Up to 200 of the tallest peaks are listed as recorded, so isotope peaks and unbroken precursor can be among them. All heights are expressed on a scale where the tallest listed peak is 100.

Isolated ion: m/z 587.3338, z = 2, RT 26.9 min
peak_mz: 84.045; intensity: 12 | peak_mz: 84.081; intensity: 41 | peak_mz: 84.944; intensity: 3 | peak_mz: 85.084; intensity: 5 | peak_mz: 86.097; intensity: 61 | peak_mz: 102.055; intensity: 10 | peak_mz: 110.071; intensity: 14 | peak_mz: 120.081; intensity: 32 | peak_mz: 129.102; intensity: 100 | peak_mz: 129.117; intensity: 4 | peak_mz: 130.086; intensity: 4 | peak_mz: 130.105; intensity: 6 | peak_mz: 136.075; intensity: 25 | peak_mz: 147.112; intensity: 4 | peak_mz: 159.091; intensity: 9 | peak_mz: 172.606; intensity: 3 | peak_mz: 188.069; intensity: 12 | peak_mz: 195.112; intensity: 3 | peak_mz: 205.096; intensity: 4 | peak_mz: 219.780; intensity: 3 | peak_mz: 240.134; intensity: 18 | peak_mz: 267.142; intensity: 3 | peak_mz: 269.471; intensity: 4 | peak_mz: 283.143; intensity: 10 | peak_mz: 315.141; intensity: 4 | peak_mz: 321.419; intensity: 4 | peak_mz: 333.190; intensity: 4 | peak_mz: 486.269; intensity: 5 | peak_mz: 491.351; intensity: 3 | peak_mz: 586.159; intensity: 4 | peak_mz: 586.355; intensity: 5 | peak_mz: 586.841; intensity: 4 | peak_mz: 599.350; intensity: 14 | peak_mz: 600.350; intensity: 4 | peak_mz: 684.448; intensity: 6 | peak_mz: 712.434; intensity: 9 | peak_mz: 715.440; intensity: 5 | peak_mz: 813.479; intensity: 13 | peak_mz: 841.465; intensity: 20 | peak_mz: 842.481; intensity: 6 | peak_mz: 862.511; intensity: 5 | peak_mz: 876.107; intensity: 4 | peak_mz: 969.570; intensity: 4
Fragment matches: 205.096 y1; 333.190 y2; 486.269 b4; 599.350 b5; 712.434 b6; 841.465 b7; 969.570 b8; 813.479 a7; 84.045 imm E-H2O; 84.081 imm K-NH3; 86.097 imm L/I; 102.055 imm E; 159.091 imm W; 85.084 imm K-NH3 isotope; 600.350 b5 isotope
Candidate sequences:
#1 RSLELLEKW (0.99)
Elemental formula: C54H88N14O15
Calculated monoisotopic mass: 1172.6554 Da
Precursor error: -2.0 ppm
Explained intensity: 42%
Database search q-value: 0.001
Taxon: Homo sapiens
Neutral mass: 1172.653 Da
Order not fixed by the main ion series: R1-E4

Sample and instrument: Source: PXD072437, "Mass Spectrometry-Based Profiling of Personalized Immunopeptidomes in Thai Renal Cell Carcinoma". Sample source (organism): Homo sapiens. Sample conditions: material: kidney tumour tissue; clinical group: renal cell carcinoma; extract: HLA class I immunopeptides (W6/32 immunoprecipitation); fraction: 6. The peptides under study were measured in the absence of a protease digestion step. These spectra were measured on Q Exactive HF.